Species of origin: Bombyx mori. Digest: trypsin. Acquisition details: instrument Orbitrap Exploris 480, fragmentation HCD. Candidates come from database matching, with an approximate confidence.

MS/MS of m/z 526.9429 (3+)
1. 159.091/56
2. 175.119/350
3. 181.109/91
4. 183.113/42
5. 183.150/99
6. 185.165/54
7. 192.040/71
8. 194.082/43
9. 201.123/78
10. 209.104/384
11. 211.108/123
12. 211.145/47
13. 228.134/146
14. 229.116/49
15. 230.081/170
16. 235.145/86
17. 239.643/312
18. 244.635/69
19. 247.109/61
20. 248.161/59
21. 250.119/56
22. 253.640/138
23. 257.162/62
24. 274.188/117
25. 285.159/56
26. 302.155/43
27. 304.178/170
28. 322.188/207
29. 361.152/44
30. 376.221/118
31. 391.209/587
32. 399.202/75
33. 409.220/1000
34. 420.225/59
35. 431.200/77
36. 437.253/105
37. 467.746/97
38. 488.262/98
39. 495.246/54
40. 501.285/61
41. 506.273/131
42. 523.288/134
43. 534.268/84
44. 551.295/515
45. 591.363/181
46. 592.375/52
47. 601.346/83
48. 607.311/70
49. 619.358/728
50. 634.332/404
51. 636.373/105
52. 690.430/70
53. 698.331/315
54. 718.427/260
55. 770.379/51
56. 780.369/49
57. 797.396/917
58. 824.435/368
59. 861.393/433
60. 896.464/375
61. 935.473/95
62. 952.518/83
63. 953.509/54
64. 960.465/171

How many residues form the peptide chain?
The peptide is 13 residues long.

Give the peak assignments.
175.119: y1; 274.188: y2; 437.253: y3; 551.295: y4; 698.331: y5; 861.393: y6; 431.200: y6++; 960.465: y7; 209.104: b2; 322.188: b3; 409.220: b4; 506.273: b5; 253.640: b5++; 619.358: b6; 718.427: b7; 257.162: y2-NH3; 420.225: y3-NH3; 534.268: y4-NH3; 634.332: y5-CH4SO; 797.396: y6-CH4SO; 399.202: y6-CH4SO++; 896.464: y7-CH4SO; 304.178: b3-H2O; 391.209: b4-H2O; 488.262: b5-H2O; 244.635: b5-H2O++; 601.346: b6-H2O; 181.109: a2; 591.363: a6; 690.430: a7; 183.113: internal LS-H2O; 183.150: internal PI-CO; 201.123: internal LS; 211.145: internal PI; 376.221: internal IVY

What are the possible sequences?
HALSPIVYM(+15.99)NYVR (prob. 0.99)

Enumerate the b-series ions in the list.
b2, b3, b4, b5, b6 and b7.